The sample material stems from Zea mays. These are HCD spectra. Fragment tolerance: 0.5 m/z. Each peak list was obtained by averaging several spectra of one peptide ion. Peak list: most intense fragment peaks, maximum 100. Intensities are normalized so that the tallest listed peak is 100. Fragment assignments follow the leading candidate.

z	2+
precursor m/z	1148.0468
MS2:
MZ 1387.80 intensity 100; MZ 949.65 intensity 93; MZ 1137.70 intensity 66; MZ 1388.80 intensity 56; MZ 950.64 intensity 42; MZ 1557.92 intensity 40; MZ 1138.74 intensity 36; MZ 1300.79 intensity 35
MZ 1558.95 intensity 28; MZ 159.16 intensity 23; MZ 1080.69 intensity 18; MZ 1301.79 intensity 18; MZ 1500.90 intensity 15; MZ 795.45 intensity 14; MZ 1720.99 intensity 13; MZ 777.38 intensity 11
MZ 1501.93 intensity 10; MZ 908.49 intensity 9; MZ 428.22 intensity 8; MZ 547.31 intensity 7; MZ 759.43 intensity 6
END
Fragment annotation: 159.16: immonium W; 428.22: b4-H2O; 547.31: a5; 777.38: b7-H2O; 795.45: b7; 908.49: b8; 949.65: y8; 950.64: y8 iso1; 1080.69: y9; 1137.70: y10; 1138.74: y10 iso1; 1300.79: y11; 1301.79: y11 iso1; 1387.80: y12; 1388.80: y12 iso1; 1500.90: y13; 1501.93: y13 iso1; 1557.92: y14; 1558.95: y14 iso1; 1720.99: y15
Peptide call: SGWDEYGISYGMPSQHIVIR
Match confidence: 90%
Not ruled out: none close
Modifications: none; Elemental formula: C103H151N27O31S; Explained intensity: 99%; Order not shown by the fragments: S1-E5, P13-R20